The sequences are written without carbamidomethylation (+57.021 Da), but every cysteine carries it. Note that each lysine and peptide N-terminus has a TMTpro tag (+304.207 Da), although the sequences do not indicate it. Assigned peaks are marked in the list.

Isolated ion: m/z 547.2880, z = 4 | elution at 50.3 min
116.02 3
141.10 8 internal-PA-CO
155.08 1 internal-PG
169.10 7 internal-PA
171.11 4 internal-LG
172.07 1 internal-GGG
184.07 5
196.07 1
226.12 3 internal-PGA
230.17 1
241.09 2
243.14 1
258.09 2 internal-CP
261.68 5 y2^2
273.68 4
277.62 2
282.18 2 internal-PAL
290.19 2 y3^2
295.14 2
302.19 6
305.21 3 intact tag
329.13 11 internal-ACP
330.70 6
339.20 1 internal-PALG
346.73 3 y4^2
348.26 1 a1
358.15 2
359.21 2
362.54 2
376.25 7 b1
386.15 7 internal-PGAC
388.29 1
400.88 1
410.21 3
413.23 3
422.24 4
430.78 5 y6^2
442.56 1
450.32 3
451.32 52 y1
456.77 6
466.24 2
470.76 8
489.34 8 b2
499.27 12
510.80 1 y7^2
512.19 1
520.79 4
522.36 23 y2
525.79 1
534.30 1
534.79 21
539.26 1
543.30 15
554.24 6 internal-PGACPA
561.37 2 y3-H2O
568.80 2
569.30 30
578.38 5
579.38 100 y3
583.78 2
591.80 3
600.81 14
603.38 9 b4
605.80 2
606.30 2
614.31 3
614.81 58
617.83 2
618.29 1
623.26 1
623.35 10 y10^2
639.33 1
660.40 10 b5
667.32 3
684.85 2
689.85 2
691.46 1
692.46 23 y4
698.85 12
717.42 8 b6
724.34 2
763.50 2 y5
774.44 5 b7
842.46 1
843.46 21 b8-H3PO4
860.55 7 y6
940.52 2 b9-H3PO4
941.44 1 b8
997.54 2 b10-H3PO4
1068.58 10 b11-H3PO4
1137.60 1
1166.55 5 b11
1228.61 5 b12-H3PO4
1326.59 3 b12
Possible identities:
- ALGGGGGS[Phospho]PGACPALGAK | 0.99
Elemental formula: C78[13C]14H155N22[15N]4O30PS | Calculated monoisotopic mass: 2185.1212 Da | Precursor error: +0.8 ppm | Share of listed intensity explained: 58% | Bond coverage: 14 of 17 | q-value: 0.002 | Termini: one end was not made by the enzyme | Order taken from the database: P9-A11

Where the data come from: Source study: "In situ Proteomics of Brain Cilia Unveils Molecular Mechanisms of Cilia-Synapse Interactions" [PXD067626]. The analysed material came from Mus musculus. For digestion, trypsin was used. Spectra were acquired by HCD fragmentation.